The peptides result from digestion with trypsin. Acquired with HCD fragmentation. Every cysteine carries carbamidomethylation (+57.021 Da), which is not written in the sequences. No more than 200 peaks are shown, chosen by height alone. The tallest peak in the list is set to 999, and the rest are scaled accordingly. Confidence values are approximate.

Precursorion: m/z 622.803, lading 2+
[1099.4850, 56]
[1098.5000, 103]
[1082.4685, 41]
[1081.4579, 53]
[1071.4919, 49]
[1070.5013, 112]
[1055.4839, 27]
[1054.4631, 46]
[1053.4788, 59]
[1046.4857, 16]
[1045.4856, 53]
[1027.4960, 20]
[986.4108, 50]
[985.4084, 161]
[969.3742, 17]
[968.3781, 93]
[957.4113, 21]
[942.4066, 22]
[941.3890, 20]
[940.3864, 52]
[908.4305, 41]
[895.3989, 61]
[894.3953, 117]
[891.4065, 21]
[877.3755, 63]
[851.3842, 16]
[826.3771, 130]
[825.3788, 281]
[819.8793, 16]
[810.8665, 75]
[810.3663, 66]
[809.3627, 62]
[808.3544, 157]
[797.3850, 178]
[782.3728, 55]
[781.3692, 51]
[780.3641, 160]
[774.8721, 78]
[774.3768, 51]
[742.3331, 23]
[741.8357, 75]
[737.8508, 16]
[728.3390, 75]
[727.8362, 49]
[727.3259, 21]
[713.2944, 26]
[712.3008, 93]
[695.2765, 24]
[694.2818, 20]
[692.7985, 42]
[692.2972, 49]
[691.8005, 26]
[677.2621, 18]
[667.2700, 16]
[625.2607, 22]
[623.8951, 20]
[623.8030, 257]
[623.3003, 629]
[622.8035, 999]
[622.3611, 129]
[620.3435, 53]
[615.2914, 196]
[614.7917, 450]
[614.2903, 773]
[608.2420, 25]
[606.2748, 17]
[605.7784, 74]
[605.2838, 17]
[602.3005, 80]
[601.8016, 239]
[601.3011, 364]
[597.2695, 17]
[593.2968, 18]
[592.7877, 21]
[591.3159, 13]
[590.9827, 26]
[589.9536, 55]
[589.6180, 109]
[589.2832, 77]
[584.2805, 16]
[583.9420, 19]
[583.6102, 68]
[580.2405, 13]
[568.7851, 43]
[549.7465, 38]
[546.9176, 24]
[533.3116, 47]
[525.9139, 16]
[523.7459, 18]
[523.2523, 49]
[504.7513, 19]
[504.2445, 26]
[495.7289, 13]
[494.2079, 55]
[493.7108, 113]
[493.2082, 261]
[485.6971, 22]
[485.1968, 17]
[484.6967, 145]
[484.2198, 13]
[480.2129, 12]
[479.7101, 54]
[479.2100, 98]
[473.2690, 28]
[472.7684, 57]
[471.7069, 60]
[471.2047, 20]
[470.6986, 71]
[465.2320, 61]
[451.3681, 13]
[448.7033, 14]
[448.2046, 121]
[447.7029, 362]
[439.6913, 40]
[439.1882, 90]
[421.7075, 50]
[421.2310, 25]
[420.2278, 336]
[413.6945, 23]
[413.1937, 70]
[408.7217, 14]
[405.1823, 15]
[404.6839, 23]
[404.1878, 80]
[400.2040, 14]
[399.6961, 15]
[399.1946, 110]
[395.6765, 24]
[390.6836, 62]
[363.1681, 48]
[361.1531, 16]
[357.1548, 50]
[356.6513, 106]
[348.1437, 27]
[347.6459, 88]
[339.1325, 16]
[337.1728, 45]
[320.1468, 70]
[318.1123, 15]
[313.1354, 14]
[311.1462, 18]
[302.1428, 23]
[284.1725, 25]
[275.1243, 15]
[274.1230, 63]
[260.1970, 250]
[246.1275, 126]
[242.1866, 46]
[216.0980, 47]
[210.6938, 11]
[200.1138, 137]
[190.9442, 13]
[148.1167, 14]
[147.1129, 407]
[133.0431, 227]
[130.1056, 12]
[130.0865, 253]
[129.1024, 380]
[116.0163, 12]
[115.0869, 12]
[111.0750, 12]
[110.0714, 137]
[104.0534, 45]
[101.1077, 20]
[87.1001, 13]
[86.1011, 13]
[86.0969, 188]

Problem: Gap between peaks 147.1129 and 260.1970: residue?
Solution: The spacing of 113.0841 matches leucine or isoleucine (L/I), whose residue mass is 113.0841.

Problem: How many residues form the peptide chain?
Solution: 9 residues in total.

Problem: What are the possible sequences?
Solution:
1) [Carbamyl]-RHQCSICLK (confidence 0.99)

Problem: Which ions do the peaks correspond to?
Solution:
- 147.1129: y1+
- 260.1970: y2+
- 420.2278: y3+
- 533.3116: y4+
- 620.3435: y5+
- 908.4305: y7+
- 1045.4856: y8+
- 523.2523: y8++
- 200.1138: b1+
- 337.1728: b2+
- 465.2320: b3+
- 625.2607: b4+
- 313.1354: b4++
- 712.3008: b5+
- 356.6513: b5++
- 825.3788: b6+
- 413.1937: b6++
- 985.4084: b7+
- 493.2082: b7++
- 1098.5000: b8+
- 549.7465: b8++
- 129.1024: y1-H2O+
- 130.0865: y1-NH3+
- 242.1866: y2-H2O+
- 891.4065: y7-NH3+
- 320.1468: b2-NH3+
- 608.2420: b4-NH3+
- 694.2818: b5-H2O+
- 347.6459: b5-H2O++
- 808.3544: b6-NH3+
- 404.1878: b6-H2O++
- 404.6839: b6-NH3++
- 968.3781: b7-NH3+
- 484.6967: b7-NH3++
- 1081.4579: b8-NH3+
- 597.2695: a4+
- 797.3850: a6+
- 957.4113: a7+
- 1070.5013: a8+
- 614.2903: p-NH3++
- 622.8035: p++
- 246.1275: internal IC-CO
- 274.1230: internal IC
- 361.1531: internal CSI
- 86.0969: imm L/I
- 101.1077: imm K
- 110.0714: imm H
- 133.0431: imm C(cam)
- 87.1001: imm L/I isotope
- 111.0750: imm H isotope
- 130.1056: y1-H2O+ isotope
- 148.1167: y1+ isotope
- 275.1243: internal IC isotope
- 357.1548: b5++ isotope
- 405.1823: b6-NH3++ isotope
- 413.6945: b6++ isotope
- 421.2310: y3+ isotope
- 485.1968: b7-NH3++ isotope
- 493.7108: b7++ isotope
- 494.2079: b7++ 2nd isotope
- 614.7917: p-NH3++ isotope
- 615.2914: p-NH3++ 2nd isotope
- 623.3003: p++ isotope
- 623.8030: p++ 2nd isotope
- 809.3627: b6-NH3+ isotope
- 826.3771: b6+ isotope
- 969.3742: b7-NH3+ isotope
- 986.4108: b7+ isotope
- 1046.4857: y8+ isotope
- 1082.4685: b8-NH3+ isotope